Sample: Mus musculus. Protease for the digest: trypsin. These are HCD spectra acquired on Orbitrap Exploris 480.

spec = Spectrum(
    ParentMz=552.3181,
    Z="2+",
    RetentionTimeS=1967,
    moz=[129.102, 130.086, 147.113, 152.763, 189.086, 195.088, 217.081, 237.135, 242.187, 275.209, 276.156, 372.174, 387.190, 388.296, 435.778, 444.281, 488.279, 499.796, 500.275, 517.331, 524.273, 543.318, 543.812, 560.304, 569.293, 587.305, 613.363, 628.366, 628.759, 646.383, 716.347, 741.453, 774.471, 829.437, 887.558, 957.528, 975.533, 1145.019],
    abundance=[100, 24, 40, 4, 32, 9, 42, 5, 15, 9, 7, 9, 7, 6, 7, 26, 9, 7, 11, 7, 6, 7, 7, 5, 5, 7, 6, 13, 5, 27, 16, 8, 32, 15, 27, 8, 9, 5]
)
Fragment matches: 129.102 y1-H2O, 217.081 b2, 147.113 y1, 774.471 y6, 189.086 a2, 887.558 y7, 444.281 y7^2+, 130.086 y1-NH3, 242.187 internal KL, 957.528 b8, 543.318 parent-H2O^2+, 587.305 b5, 276.156 y2, 517.331 y4, 543.812 parent-NH3^2+, 569.293 b5-H2O
Peptide call: DTIEKLKEK, probability 0.80 / DTIKELKEK, probability 0.20
These differ by one swap of neighbours.
Observed mass: 1102.622 Da